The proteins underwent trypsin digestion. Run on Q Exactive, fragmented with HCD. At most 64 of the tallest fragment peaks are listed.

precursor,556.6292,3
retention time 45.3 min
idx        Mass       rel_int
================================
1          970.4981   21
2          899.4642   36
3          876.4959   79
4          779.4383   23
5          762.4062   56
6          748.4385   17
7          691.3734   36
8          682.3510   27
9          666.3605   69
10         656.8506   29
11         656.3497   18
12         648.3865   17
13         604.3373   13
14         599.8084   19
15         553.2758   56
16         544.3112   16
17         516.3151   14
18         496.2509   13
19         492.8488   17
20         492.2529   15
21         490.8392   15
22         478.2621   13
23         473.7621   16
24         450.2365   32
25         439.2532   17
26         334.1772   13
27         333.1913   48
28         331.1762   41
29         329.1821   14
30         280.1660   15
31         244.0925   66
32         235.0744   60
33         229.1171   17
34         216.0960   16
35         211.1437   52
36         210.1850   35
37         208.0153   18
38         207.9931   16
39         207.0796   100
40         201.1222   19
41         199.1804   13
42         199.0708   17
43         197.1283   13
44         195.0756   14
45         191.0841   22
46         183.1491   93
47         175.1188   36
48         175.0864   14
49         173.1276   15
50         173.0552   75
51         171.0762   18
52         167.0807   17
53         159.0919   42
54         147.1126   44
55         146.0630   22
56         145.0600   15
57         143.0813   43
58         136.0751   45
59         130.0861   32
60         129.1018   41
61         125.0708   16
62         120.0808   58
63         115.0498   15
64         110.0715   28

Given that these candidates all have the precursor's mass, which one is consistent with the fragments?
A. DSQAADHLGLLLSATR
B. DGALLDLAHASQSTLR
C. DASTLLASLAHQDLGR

Answer: B, DGALLDLAHASQSTLR.

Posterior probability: 99%
Assignments: 173.0552 b2, 244.0925 b3, 762.4062 y7, 175.1188 y1, 899.4642 y8, 691.3734 y6, 450.2365 y8^2+, 656.8506 y12^2+ isotope, 110.0715 imm(H), 970.4981 y9, 599.8084 y11^2+, 656.3497 y12^2+, 216.0960 a3, 145.0600 a2, 604.3373 y5